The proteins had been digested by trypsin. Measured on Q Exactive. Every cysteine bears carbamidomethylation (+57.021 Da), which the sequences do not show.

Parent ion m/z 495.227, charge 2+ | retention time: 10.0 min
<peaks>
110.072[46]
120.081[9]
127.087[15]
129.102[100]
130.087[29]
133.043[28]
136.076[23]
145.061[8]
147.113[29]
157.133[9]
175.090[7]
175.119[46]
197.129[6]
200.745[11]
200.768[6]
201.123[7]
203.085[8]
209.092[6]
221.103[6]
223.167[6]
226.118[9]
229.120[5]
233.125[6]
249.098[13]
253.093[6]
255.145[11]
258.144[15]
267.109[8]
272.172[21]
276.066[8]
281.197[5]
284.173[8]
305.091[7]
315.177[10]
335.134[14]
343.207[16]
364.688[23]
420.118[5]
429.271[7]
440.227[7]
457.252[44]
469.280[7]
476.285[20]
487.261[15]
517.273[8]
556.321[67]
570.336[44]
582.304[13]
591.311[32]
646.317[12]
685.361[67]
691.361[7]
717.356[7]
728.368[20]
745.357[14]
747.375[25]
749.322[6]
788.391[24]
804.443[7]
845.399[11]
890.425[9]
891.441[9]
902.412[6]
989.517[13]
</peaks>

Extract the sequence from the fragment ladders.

Since the precursor at m/z 495.227 has charge 2+, its neutral mass is 988.439 Da.

y ions in order from the C-terminus, measured from water plus a proton (19.018):
y1 175.119: +156.101 = R
y2 272.172: +97.053 = P
y3 343.207: +71.035 = A
y4 457.252: +114.045 = N
y5 570.336: +113.084 = L/I
y6 685.361: +115.025 = D
y7 845.399: +160.038 = C(+57.02)
y8 902.412: +57.013 = G
MH+ - last y ion: 87.03 = S

b ions in order from the N-terminus, measured from a proton (1.007):
b2 145.061: +144.054 = a gap consistent with G + S
b3 305.091: +160.030 = C(+57.02)
b4 420.118: +115.027 = D

Peptide match SGCDLNAPR; calc. mass 988.440 Da. The masses do not tell L from I, so that choice is not read from the ladders.

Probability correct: 99%
Explained peaks:
- 133.043: immonium C(cam)
- 145.061: b2
- 175.119: y1
- 255.145: y2-17
- 272.172: y2
- 305.091: b3
- 343.207: y3
- 420.118: b4
- 440.227: y4-17
- 457.252: y4
- 570.336: y5
- 685.361: y6
- 845.399: y7
- 902.412: y8